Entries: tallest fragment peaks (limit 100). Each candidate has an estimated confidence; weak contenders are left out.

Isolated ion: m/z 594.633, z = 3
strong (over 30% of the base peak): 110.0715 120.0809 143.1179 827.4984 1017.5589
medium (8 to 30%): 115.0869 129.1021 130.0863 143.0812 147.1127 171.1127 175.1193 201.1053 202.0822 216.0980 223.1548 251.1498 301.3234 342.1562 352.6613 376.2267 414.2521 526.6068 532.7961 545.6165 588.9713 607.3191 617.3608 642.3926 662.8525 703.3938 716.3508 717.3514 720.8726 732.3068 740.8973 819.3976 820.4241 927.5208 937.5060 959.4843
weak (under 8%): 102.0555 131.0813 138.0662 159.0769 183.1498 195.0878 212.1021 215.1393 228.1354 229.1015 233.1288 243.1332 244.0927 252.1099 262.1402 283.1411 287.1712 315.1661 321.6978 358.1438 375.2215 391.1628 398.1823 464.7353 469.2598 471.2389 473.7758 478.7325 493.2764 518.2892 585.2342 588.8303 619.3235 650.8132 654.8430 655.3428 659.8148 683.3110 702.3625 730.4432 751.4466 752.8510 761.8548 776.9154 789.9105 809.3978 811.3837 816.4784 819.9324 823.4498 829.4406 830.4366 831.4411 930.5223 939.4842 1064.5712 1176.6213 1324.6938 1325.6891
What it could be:
1) FGHNEFIGETRFSLK (90%)
Monoisotopic mass: 1780.8897 Da; Cleavages seen: 9 of 14; Source protein: Rabphilin-3A (Rph3a, P47708); Protein positions: 475-489; Species: Mus musculus; Measured neutral mass: 1780.877 Da
Peaks accounted for: {"imm E": 102.0555, "imm H": 110.0715, "imm F": 120.0809, "y1-H2O+": 129.1021, "y1-NH3+": 130.0863, "y1+": 147.1127, "b3+": 342.1562, "b6-NH3++": 358.1438, "y6++": 376.2267, "int(NEF)": 391.1628, "y8++": 469.2598, "y13+++": 526.6068, "y14+++": 545.6165, "b5+": 585.2342, "y11-H2O++": 654.8430, "y11-NH3++": 655.3428, "y12++": 720.8726, "b6+": 732.3068, "y6+": 751.4466, "b13-H2O++": 752.8510, "b13++": 761.8548, "b14-H2O++": 809.3978, "y8+": 937.5060}
Probably co-isolated: HLEINPDHPIVETLR/3 at m/z 594.99, with y1+ 175.1193, b2+ 251.1498, b4+ 493.2764, y4+ 518.2892, b5+ 607.3191, y5+ 617.3608, y6+ 730.4432, b7+ 819.3976, y7+ 827.4984

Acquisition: Sample from Mus musculus. Sample conditions: strain: C57BL/10J; extract: SDS lysate, MED FASP LysC and trypsin digest. For digestion, trypsin was used. Tandem mass spectra were obtained on Q Exactive HF by means of HCD fragmentation.